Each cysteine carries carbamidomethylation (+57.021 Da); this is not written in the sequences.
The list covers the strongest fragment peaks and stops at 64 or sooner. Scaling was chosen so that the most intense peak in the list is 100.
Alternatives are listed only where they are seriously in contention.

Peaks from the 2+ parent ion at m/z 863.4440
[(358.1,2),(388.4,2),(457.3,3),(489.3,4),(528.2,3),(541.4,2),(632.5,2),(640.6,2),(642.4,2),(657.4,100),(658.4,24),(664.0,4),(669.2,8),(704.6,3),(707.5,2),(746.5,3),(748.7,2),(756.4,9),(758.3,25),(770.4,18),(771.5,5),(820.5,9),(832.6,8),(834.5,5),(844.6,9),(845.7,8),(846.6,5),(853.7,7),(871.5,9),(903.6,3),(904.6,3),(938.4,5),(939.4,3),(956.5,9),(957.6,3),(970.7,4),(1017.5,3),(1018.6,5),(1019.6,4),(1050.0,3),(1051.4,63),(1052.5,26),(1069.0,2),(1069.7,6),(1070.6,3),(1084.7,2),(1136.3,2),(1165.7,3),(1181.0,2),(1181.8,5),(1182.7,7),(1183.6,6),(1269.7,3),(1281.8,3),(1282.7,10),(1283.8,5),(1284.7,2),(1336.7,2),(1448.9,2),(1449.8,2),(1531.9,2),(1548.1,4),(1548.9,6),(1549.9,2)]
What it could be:
  (+27.99)-SELVANNVTLPAGEQR - 90%
Molecular formula: C72H120N22O27
Calculated mass: 1724.8693 Da
Precursor mass error: +2.4 ppm
Share of listed intensity explained: 42%
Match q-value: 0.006
Precursor neutral mass: 1724.873 Da
Matched peaks: 358.1 is b_3, 457.3 is b_4, 489.3 is y_4, 528.2 is b_5, 642.4 is b_6, 657.4 is y_6, 658.4 is y_6 iso1, 756.4 is b_7, 770.4 is y_7, 771.5 is y_7 iso1, 871.5 is y_8, 956.5 is b_9, 957.6 is b_9 iso1, 970.7 is y_9, 1069.7 is b_10, 1070.6 is b_10 iso1, 1084.7 is y_10, 1269.7 is y_12

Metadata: Organisms in this study: Homo sapiens and Mus musculus. The study asks how polyglutamine-expanded huntingtin disrupts translation, leading to ribosome pausing, collisions and eIF5A depletion in Huntington's disease models. Proteomics was done on isolated polysomes, including RNase-digested polysomes, and on detergent-resistant aggregate fractions from HD mouse brain and cultured cells. Sample conditions: method: CID, ion trap MS/MS peak list (MaxQuant). The protease used was trypsin. Fragment masses are of low resolution, good to about 0.5 m/z.